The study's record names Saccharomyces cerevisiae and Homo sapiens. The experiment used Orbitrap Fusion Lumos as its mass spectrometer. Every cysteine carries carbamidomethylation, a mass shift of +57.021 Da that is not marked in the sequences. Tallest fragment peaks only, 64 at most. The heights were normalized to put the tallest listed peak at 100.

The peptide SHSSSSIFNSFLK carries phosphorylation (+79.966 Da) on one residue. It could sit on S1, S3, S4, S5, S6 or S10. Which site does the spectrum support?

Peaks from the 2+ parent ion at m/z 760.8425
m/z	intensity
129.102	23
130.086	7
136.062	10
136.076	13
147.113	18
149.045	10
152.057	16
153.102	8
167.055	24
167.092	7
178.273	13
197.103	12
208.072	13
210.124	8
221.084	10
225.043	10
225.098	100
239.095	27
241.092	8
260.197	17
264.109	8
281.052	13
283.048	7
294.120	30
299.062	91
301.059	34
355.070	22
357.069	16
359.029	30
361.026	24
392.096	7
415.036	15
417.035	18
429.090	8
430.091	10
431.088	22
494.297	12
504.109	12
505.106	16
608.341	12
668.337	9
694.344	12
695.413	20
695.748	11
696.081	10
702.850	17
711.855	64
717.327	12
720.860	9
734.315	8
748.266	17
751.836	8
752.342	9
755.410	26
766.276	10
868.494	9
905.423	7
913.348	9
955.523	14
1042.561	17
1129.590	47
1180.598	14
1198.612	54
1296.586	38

Ion evidence (b3 at 392.096 and y10 at 1129.590) fits S3, not S4. Judged by b2 at 225.098, y12^2+ at 717.327 and y11 at 1296.586, the fit is to S3 and not to S1. The ion evidence from b3 at 392.096, y9 at 1042.561 and y10 at 1129.590 matches a modified S3 and not a modification on S5. The modification lies on S3, hence SHS(+79.97)SSSIFNSFLK.

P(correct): 95%
Interpreted peaks:
* 147.11 = y1
* 260.20 = y2
* 494.30 = y4
* 608.34 = y5
* 755.41 = y6
* 868.49 = y7
* 955.52 = y8
* 1042.56 = y9
* 1129.59 = y10
* 1296.59 = y11
* 717.33 = y12^2+
* 225.10 = b2
* 392.10 = b3
* 766.28 = b7
* 913.35 = b8
* 129.10 = y1-H2O
* 130.09 = y1-NH3
* 1198.61 = y11-H3PO4
* 668.34 = y12-H3PO4^2+
* 294.12 = b3-H3PO4
* 748.27 = b7-H2O
* 197.10 = a2
* 711.86 = p-H3PO4^2+
* 751.84 = p-H2O^2+
* 752.34 = p-H2O^2+ M+1